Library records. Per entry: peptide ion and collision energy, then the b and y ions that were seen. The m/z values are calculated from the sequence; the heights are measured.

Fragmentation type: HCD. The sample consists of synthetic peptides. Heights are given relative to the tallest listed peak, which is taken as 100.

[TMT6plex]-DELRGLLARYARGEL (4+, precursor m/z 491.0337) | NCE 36
132.102 | 10 y1; 345.197 | 32 b1; 372.216 | 6 b4 2+
418.589 | 10 b9 3+; 457.269 | 13 b6 2+; 458.937 | 55 y12 3+
468.257 | 6 y8 2+; 474.240 | 68 b2; 496.632 | 100 y13 3+
513.811 | 16 b7 2+; 524.799 | 13 y9 2+; 539.646 | 16 y14 3+
545.304 | 6 y5; 549.329 | 6 b8 2+; 581.341 | 3 y10 2+
587.324 | 6 b3; 609.851 | 29 y11 2+; 708.367 | 13 y6

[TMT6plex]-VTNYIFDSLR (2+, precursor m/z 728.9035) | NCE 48
175.119 | 100 y1; 288.203 | 11 y2; 329.239 | 42 b1
375.235 | 96 y3; 430.286 | 24 b2; 490.262 | 6 y4
544.329 | 79 b3; 637.330 | 5 y5; 707.393 | 45 b4
750.414 | 3 y6; 820.477 | 9 b5; 913.478 | 3 y7
967.545 | 1 b6; 1027.521 | 1 y8; 1082.572 | 4 b7
1128.568 | 3 y9

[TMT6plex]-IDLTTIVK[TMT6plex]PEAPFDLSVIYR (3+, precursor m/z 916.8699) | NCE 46
175.119 | 46 y1; 338.182 | 9 y2; 343.254 | 31 b1
451.266 | 9 y3; 458.281 | 100 b2; 550.335 | 5 y4
571.365 | 27 b3; 637.367 | 8 y5; 671.939 | 15 b8 2+
672.413 | 34 b4; 750.451 | 65 y6; 773.461 | 36 b5
784.987 | 8 b10 2+; 820.505 | 5 b11 2+; 865.478 | 5 y7
886.545 | 17 b6; 985.613 | 13 b7; 1000.079 | 4 b14 2+
1012.546 | 3 y8; 1109.599 | 11 y9; 1180.636 | 13 y10
1309.679 | 3 y11; 1406.731 | 18 y12

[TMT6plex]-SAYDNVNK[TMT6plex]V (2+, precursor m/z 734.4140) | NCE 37
317.202 | 70 b1; 388.239 | 58 b2; 475.344 | 33 y2
551.303 | 26 b3; 589.387 | 51 y3; 666.330 | 100 b4
675.875 | 24 b8 2+; 688.456 | 14 y4; 780.373 | 39 b5
802.498 | 47 y5; 879.441 | 22 b6; 917.525 | 15 y6
993.484 | 14 b7; 1080.589 | 12 y7; 1151.626 | 12 y8

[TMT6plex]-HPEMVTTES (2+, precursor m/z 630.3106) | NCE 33
106.050 | 7 y1; 235.092 | 14 y2; 336.140 | 13 y3
362.686 | 100 b4 2+; 367.229 | 100 b1; 412.220 | 43 b5 2+
437.188 | 6 y4; 462.744 | 7 b6 2+; 593.324 | 39 b3
724.365 | 46 b4; 823.433 | 33 b5; 924.481 | 8 b6
1025.529 | 2 b7

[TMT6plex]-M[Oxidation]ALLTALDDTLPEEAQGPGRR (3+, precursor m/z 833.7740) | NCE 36
175.119 | 27 y1; 271.662 | 5 y5 2+; 371.209 | 28 y7 2+
377.206 | 7 b1; 435.731 | 18 y8 2+; 448.243 | 7 b2
542.316 | 9 y5; 548.778 | 57 y10 2+; 561.327 | 17 b3
605.320 | 16 y11 2+; 655.844 | 100 y12 2+; 674.411 | 21 b4
713.358 | 81 y13 2+; 741.411 | 11 y7; 770.871 | 5 y14 2+
775.459 | 15 b5; 827.413 | 4 y15 2+; 846.496 | 26 b6
862.932 | 11 y16 2+; 870.454 | 7 y8; 913.456 | 12 y17 2+
959.580 | 7 b7; 969.998 | 11 y18 2+; 999.497 | 5 y9
1026.540 | 11 y19 2+; 1062.058 | 34 y20 2+; 1074.607 | 10 b8
1096.549 | 54 y10; 1189.634 | 10 b9; 1290.681 | 6 b10
1310.681 | 9 y12; 1425.708 | 5 y13; 1540.735 | 4 y14

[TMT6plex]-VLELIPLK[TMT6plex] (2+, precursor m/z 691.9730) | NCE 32
329.239 | 29 b1; 376.276 | 17 y1; 442.323 | 16 b2
489.360 | 2 y2; 571.365 | 27 b3; 586.413 | 100 y3
684.449 | 45 b4; 699.497 | 21 y4; 797.533 | 58 b5
812.581 | 13 y5; 941.623 | 10 y6; 1007.670 | 4 b7
1054.707 | 17 y7

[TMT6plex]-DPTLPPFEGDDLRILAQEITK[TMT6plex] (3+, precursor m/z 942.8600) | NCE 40
345.197 | 100 b1; 376.276 | 24 y1; 442.250 | 8 b2
477.323 | 20 y2; 543.298 | 46 b3; 590.407 | 13 y3
650.911 | 3 y9 2+; 656.382 | 45 b4; 707.453 | 54 y10 2+
719.450 | 9 y4; 753.434 | 3 b5; 764.967 | 12 y11 2+
841.933 | 2 b13 2+; 847.509 | 7 y5; 850.991 | 8 y13 2+
915.512 | 2 y14 2+; 918.546 | 12 y6; 989.046 | 3 y15 2+
997.556 | 2 b7; 1031.630 | 8 y7; 1037.573 | 10 y16 2+
1086.099 | 28 y17 2+; 1126.598 | 2 b8; 1142.641 | 2 y18 2+
1144.714 | 6 y8; 1193.165 | 1 y19 2+; 1241.691 | 9 y20 2+
1298.647 | 1 b10; 1528.926 | 2 y11; 1700.974 | 1 y13